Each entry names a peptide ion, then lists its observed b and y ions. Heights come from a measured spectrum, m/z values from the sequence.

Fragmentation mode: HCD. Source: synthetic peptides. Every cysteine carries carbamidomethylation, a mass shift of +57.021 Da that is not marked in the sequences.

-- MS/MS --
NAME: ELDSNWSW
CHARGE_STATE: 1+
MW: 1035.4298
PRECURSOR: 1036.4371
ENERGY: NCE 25
     peak_mz       height          Ion
     205.097           90           y1
     292.129          110           y2
     358.161           80           b3
     445.193          130           b4
     478.208          250           y3
     559.236          320           b5
     745.315          999           b6

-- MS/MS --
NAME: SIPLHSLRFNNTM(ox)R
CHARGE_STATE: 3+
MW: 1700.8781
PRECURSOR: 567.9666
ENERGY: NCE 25
     peak_mz       height          Ion
     201.123          103           b2
     577.790          103        y9 2+
     646.320          207       y10 2+
     702.862           69       y11 2+
     751.388          999       y12 2+

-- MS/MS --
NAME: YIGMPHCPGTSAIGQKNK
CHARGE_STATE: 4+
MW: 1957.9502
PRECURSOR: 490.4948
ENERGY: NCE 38
     peak_mz       height          Ion
     131.081           71        y2 2+
     147.113          250           y1
     261.156          392           y2
     277.155          143           b2
     287.669           71        y5 2+
     334.176          107           b3
     344.211          107        y6 2+
     389.251          321           y3
     423.246           71        y8 2+
     517.309           71           y4
     550.807          107       y11 2+
     574.331          999           y5
     630.822          107       y12 2+
     687.415          285           y6
     758.452          178           y7
     845.484          214           y8
    1100.606          214          y11

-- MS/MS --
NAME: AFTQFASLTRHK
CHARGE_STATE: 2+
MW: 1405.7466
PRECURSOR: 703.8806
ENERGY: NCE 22
     peak_mz       height          Ion
     147.113          290           y1
     219.113          180           b2
     284.172          300           y2
     320.160          100           b3
     440.273          100           y3
     448.219          120           b4
     541.320          290           y4
     544.304          270        y9 2+
     594.828          999       y10 2+
     630.828          450       b11 2+
     654.405          130           y5
     666.325          150           b6
     668.362          100       y11 2+
     741.437          519           y6
     812.474          639           y7
     959.542          460           y8
     967.488           50           b9
    1087.601          100           y9
    1123.589          300          b10
    1188.648          100          y10
    1260.648          170          b11

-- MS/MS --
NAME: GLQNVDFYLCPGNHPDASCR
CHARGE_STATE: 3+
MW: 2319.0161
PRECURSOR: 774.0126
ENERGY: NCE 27
     peak_mz       height          Ion
     171.113          110           b2
     175.119           30           y1
     299.171          130           b3
     335.150           10           y2
     413.214          110           b4
     421.682           20        y7 2+
     422.182           40           y3
     478.704           20        y8 2+
     493.219          110           y4
     507.215           30        y9 2+
     512.283          180           b5
     555.741          519       y10 2+
     635.756          330       y11 2+
     692.298          320       y12 2+
     705.298          340           y6
     773.830          440       y13 2+
     842.357          100           y7
     847.364          370       y14 2+
     904.878          999       y15 2+
     937.441           20           b8
     954.412          210       y16 2+
     956.400           20           y8
    1011.433          280       y17 2+
    1013.422           20           y9
    1075.463           50       y18 2+
    1110.474          460          y10
    1270.505          130          y11
    1383.589           30          y12
    1546.653           10          y13